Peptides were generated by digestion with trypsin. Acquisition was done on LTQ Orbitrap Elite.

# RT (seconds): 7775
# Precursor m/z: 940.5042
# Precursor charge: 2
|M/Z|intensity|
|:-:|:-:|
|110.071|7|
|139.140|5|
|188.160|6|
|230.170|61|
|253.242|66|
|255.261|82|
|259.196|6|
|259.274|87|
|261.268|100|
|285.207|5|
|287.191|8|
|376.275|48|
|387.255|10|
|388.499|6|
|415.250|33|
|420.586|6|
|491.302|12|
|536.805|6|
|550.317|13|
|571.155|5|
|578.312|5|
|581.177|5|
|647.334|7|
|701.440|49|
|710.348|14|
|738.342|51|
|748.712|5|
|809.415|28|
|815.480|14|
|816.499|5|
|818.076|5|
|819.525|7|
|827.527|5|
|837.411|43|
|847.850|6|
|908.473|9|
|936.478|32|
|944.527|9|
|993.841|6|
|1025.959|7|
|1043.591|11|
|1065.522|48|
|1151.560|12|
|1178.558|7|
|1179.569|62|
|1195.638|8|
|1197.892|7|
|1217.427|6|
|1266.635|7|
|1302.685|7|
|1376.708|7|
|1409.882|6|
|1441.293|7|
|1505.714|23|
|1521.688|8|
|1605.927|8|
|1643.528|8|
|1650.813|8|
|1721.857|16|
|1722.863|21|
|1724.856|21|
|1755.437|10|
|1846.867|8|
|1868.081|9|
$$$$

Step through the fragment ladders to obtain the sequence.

A neutral mass of 1878.994 Da follows from the precursor at m/z 940.5042 with charge 2+.

y ladder as read from the C-terminus, with water plus a proton (19.018) as the base:
y1 376.275: +357.257 = K(+229.16)
y2 491.302: +115.027 = D
y4 701.440: +210.138 = perhaps L/I + P (order unknown)
y5 815.480: +114.040 = N
y6 944.527: +129.047 = E
y7 1043.591: +99.064 = V
y9 1302.685: +259.094 = perhaps C(+57.02) + V, or M + Q (order unknown)
Delta (MH+ - last y): 577.32 = an unresolved gap

Beginning at a proton (1.007), read the b ions from the N-terminus:
b1 287.191: +286.184 = G with the terminal +229.16
b2 415.250: +128.059 = Q
b3 578.312: +163.062 = Y
b4 738.342: +160.030 = C(+57.02)
b5 837.411: +99.069 = V
b6 936.478: +99.067 = V
b7 1065.522: +129.044 = E
b8 1179.569: +114.047 = N

These singly charged ions give only part of the sequence: [TMT6plex]-GQYC[Carbamidomethyl]VVEN[210.138 Da]DK[TMT6plex].

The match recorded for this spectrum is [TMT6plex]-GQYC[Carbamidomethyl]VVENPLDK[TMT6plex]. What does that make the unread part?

The gap of 210.138 is PL, calculated 210.137.
Calculated mass 1878.992 Da; observed 1878.994 Da.

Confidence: 99%
Peak labels: 230.17 intact tag, 259.20 a1, 287.19 b1, 376.28 y1, 387.26 a2, 415.25 b2, 491.30 y2, 550.32 a3, 578.31 b3, 701.44 y4, 710.35 a4, 738.34 b4, 809.42 a5, 815.48 y5, 837.41 b5, 936.48 b6, 944.53 y6, 1043.59 y7, 1065.52 b7, 1179.57 b8, 1302.69 y9